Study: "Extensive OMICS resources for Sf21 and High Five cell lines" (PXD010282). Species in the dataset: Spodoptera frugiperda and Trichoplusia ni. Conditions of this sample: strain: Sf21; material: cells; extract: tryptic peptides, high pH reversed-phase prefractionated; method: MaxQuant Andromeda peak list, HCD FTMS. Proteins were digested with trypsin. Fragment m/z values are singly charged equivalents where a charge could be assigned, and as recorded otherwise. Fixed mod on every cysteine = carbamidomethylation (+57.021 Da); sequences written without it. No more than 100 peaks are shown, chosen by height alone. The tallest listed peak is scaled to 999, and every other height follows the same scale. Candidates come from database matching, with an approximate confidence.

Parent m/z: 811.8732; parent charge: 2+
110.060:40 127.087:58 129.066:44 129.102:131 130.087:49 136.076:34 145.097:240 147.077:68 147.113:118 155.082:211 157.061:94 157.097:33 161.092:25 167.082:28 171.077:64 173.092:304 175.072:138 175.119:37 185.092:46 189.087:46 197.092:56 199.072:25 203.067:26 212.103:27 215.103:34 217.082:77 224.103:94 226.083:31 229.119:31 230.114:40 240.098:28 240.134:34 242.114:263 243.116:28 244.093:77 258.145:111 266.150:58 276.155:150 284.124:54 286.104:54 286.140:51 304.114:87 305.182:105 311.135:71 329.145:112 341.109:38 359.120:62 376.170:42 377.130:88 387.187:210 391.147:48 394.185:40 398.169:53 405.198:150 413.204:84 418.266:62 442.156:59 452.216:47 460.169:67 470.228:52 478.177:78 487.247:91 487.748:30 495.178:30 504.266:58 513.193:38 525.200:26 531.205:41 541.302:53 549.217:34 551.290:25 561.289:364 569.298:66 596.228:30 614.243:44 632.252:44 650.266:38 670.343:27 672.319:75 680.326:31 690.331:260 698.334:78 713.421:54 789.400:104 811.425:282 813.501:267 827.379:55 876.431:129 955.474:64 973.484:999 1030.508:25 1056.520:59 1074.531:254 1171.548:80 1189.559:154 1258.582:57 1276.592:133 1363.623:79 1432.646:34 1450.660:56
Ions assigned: 147.113 = y1+ +K, 276.155 = y2+ +E, 405.198 = y3+ +E, 504.266 = y4+ +V, 561.289 = y5+ +G, 690.331 = y6+ +E, 789.400 = y7+ +V, 876.431 = y8+ +S, 973.484 = y9+ +P, 487.247 = y9++, 1074.531 = y10+ +T, 1189.559 = y11+ +D, 1276.592 = y12+ +S, 1363.623 = y13+ +S, 1450.660 = y14+ +S, 173.092 = b2+ +AT, 549.217 = b6+, 650.266 = b7+ +T, 129.102 = y1-H2O+, 130.087 = y1-NH3+, 258.145 = y2-H2O+, 387.187 = y3-H2O+, 672.319 = y6-H2O+, 955.474 = y9-H2O+, 1056.520 = y10-H2O+, 1171.548 = y11-H2O+, 1258.582 = y12-H2O+, 1432.646 = y14-H2O+, 155.082 = b2-H2O+, 242.114 = b3-H2O+, 329.145 = b4-H2O+, 531.205 = b6-H2O+, 632.252 = b7-H2O+, 145.097 = a2+, 147.077 = internal-SS-CO, 157.061 = internal-SS-H2O, 157.097 = internal-GV, 161.092 = internal-TS-CO, 167.082 = internal-PS-H2O, 171.077 = internal-TS-H2O, 175.072 = internal-SS, 185.092 = internal-PS, 189.087 = internal-TS, 199.072 = internal-DT-H2O, 203.067 = internal-SD, 217.082 = internal-DT, 229.119 = internal-VE, 286.104 = internal-SDT-H2O, 286.140 = internal-TPS, 304.114 = internal-SDT, 377.130 = internal-SSSD, 391.147 = internal-SSDT, 413.204 = internal-PSVE, 470.228 = internal-PSVEG, 243.116 = b3-H2O+ isotope, 487.748 = y9++ isotope
Rank 1: ATSSSDTPSVEGVEEK (confidence 99%)
Molecular formula: C65H107N17O31
Theoretical neutral mass: 1621.7319 Da
Explained intensity: 71%
Bond coverage: 14 of 15
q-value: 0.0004